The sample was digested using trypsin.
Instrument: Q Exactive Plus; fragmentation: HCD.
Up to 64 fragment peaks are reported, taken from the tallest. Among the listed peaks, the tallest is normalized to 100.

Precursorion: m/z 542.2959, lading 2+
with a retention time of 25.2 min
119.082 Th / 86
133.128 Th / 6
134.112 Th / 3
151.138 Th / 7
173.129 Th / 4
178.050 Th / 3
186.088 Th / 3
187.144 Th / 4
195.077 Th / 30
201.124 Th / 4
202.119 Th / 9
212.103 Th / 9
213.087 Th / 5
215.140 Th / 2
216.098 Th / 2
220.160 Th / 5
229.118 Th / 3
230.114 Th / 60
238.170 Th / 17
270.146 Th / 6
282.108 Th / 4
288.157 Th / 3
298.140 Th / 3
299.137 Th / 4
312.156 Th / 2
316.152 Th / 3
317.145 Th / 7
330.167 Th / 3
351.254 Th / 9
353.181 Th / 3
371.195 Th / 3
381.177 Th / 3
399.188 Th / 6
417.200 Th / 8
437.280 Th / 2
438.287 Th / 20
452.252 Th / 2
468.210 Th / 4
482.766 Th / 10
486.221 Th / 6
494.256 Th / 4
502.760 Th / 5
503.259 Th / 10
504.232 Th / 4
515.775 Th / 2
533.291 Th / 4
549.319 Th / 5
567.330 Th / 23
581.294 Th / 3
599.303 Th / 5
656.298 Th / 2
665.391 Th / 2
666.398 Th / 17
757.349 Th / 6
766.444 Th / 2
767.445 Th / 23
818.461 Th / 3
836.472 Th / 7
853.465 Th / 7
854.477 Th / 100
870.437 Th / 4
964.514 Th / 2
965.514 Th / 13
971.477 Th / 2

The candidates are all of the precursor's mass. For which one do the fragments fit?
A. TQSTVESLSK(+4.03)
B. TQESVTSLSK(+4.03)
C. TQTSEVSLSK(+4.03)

(A)
Matched b and y ions per candidate: 10 for A, 6 for B and 7 for C.

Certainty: 0.99
Fragment annotation:
y1	151.138
y2	238.170
y3	351.254
y4	438.287
y5	567.330
y6	666.398
y7	767.445
y8	854.477
b2	230.114
b3	317.145
y1-H2O	133.128
y1-NH3	134.112
y2-H2O	220.160
y5-H2O	549.319
y8-H2O	836.472
y9-NH3	965.514
y9-H2O(2+)	482.766
b2-H2O	212.103
b2-NH3	213.087
b3-H2O	299.137
a2	202.119
p-H2O(2+)	533.291
internal-TV-CO	173.129
internal-TV	201.124
internal-QS	216.098
internal-VE	229.118
internal-STV-H2O	270.146
internal-STV	288.157
internal-VES-H2O	298.140
internal-TVE-H2O	312.156
internal-VES	316.152
internal-TVE	330.167
internal-STVE	417.200